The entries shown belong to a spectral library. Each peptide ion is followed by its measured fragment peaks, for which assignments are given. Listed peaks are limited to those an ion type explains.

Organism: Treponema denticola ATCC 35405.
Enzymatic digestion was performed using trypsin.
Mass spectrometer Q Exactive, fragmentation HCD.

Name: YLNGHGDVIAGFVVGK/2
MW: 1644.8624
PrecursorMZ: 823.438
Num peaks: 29
120.081 100 imm F
129.102 77 y1-H2O
130.086 27 y1-NH3
136.076 73 imm Y
147.113 42 y1
172.072 18 internal NG
186.124 21 y2-H2O
187.108 11 y2-NH3
195.089 9 internal GH
200.140 8 internal LN-CO
204.135 86 y2
228.135 11 internal LN
249.160 28 a2
276.135 10 internal AGF
277.154 9 b2
303.203 53 y3
304.166 8 internal GFV
402.272 15 y4
585.277 13 b5
599.834 8 y12²⁺
677.398 11 y7
757.325 18 b7
856.395 33 b8
969.482 21 b9
1040.515 12 b10
1061.597 9 y11
1097.541 43 b11
1216.618 13 a12
1244.611 33 b12
Confidence: 99%

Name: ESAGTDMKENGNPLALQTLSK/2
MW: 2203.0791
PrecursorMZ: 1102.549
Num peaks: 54
129.102 88 y1-H2O
130.087 16 y1-NH3
147.113 29 y1
183.149 23 internal PL-CO
199.071 20 b2-H2O
211.144 18 internal PL
212.103 37 internal NP
216.134 25 y2-H2O
217.082 14 b2
230.114 18 internal QT
234.145 100 y2
242.150 23 internal LQ
256.093 15 internal GTD-H2O
260.143 14 internal MK
270.109 28 b3-H2O
274.103 18 internal GTD
282.181 40 internal PLA
325.187 38 internal NPL
327.130 29 b4-H2O
343.197 24 internal LQT
345.141 29 b4
347.230 47 y3
395.267 15 internal PLAL
396.226 16 internal NPLA
428.178 25 b5-H2O
448.277 84 y4
523.324 17 internal PLALQ
558.326 26 y5-H2O
559.310 39 y5-NH3
561.217 19 b6
576.336 57 y5
617.753 17 b12²⁺
657.271 17 b13-H2O²⁺
666.283 19 b13²⁺
674.243 13 b7-H2O
689.420 72 y6
692.257 11 b7
758.342 14 b15²⁺
760.457 57 y7
822.447 14 y15²⁺
931.383 26 b9-H2O
949.393 16 b9
970.594 98 y9
1063.430 12 b10
1093.542 11 parent-H2O²⁺
1141.662 22 y11
1216.490 27 b12-H2O
1217.478 18 b12-NH3
1234.501 45 b12
1255.703 26 y12
1384.745 30 y13
1512.841 19 y14
1515.667 13 b15
1643.878 11 y15
Confidence: 99%